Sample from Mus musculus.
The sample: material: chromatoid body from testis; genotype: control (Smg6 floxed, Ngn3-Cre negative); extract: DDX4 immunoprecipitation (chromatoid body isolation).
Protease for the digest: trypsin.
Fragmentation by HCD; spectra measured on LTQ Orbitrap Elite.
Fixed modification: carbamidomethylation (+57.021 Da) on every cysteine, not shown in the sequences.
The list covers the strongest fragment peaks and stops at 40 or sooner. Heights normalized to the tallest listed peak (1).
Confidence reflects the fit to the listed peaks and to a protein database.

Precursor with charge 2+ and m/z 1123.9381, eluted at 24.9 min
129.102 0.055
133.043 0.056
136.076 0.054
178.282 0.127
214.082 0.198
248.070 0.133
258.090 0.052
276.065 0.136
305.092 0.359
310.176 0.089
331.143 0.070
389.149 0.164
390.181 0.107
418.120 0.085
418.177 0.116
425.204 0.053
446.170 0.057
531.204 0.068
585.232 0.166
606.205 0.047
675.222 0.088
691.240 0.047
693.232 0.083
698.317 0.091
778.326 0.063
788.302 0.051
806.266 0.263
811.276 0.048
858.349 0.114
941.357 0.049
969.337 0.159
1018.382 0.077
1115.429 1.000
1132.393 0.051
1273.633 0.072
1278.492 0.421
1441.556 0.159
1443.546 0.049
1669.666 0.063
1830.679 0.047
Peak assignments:
310.176,y2
425.204,y3
585.232,y4
698.317,y5
858.349,y6
1018.382,y7
1115.429,y8
1278.492,y9
1441.556,y10
1669.666,y12
248.070,b2
305.092,b3
418.177,b4
693.232,b6
129.102,y1-H2O
675.222,b6-H2O
788.302,b7-H2O
390.181,a4
258.090,int. PC
276.065,int. CD
331.143,int. CGL
389.149,int. LCD
418.120,int. PCC
446.170,int. GLCD
531.204,int. PCCL
691.240,int. PCCLC
806.266,int. PCCLCD
133.043,C(cam) immonium
136.076,Y immonium
Proposed sequence: SCGLCDLYYPCCLCDYK (99%)
Chemical formula: C94H139N23O31S5
Calculated monoisotopic mass: 2245.8611 Da
Precursor mass error: +0.2 ppm
Share of listed intensity explained: 82%
Taxon: Mus musculus
Neutral mass: 2245.862 Da